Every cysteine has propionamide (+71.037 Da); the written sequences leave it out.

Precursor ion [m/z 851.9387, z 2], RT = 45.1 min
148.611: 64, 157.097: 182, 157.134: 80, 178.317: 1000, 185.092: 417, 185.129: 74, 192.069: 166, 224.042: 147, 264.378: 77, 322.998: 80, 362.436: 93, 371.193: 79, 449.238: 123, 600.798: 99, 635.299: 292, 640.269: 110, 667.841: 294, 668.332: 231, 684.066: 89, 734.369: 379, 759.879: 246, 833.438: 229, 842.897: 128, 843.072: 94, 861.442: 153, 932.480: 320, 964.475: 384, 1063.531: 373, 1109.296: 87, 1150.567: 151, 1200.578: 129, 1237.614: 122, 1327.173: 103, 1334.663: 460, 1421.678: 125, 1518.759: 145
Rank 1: IAPSPSSVMVVGESGTGK
Probability correct: 0.99
Modified residues: none; Calculated monoisotopic mass: 1701.8607 Da; Mass error: +1.2 ppm; Explained intensity: 57%; Cleavages seen: 11 of 17; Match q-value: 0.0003; Neutral mass: 1701.863 Da; Stretches of unproven order: I1-A2, G12-E13, S14-K18
Fragment annotation:
int. VG 157.097
a2+ 157.134
int. PS 185.092
b2+ 185.129
int. PSSV 371.193
y5+ 449.238
y7+ 635.299
y14++ 667.841
y8+ 734.369
y16++ 759.879
y9+ 833.438
y10+ 964.475
y11+ 1063.531
y12+ 1150.567
y13+ 1237.614
y14+ 1334.663
y15+ 1421.678
y16+ 1518.759

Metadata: Experimental condition: organism: Arabidopsis thaliana; material: recombinant DMC1 protein purified from Escherichia coli; treatment: in vitro ubiquitination assay. The proteins had been digested by trypsin. Measured on Orbitrap Fusion Lumos.